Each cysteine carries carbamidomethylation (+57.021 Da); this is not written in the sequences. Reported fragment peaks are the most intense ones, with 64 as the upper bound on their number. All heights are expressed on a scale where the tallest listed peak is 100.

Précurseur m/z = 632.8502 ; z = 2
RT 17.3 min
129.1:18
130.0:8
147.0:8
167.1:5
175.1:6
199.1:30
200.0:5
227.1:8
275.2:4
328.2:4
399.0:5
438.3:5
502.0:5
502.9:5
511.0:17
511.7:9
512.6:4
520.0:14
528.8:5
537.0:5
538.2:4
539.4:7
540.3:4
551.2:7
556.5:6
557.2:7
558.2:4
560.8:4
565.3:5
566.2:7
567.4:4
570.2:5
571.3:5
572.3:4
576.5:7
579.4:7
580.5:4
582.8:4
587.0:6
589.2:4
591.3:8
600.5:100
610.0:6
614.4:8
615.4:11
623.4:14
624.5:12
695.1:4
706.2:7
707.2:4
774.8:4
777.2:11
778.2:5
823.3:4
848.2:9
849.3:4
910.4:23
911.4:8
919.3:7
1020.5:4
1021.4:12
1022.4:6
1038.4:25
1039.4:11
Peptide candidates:
#1 LIQSQEQYKK (secure)
Mods: none
Formula: C56H93N15O18
Monoisotopic mass: 1263.6823 Da
Error: +2.8 ppm
Matched intensity: 33%
Backbone bonds with an ion: 8 of 9
Source protein: Spectrin alpha chain (A0A913XIN2)
Assignments: 147.0 [y1], 275.2 [y2], 438.3 [y3], 566.2 [y4], 823.3 [y6], 910.4 [y7], 1038.4 [y8], 520.0 [y8(2+)], 227.1 [b2], 570.2 [b5], 129.1 [y1-H2O], 1020.5 [y8-H2O], 1021.4 [y8-NH3], 199.1 [a2], 911.4 [y7 iso1], 1022.4 [y8-NH3 iso1], 1039.4 [y8 iso1]

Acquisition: The origin of the sample is Exaiptasia diaphana. Conditions of this sample: material: host tissue fraction (symbionts removed). Proteolysis: trypsin. Fragment spectra were generated by HCD and measured on Orbitrap Fusion Lumos. The fragment scans are low resolution (about ±0.5 m/z).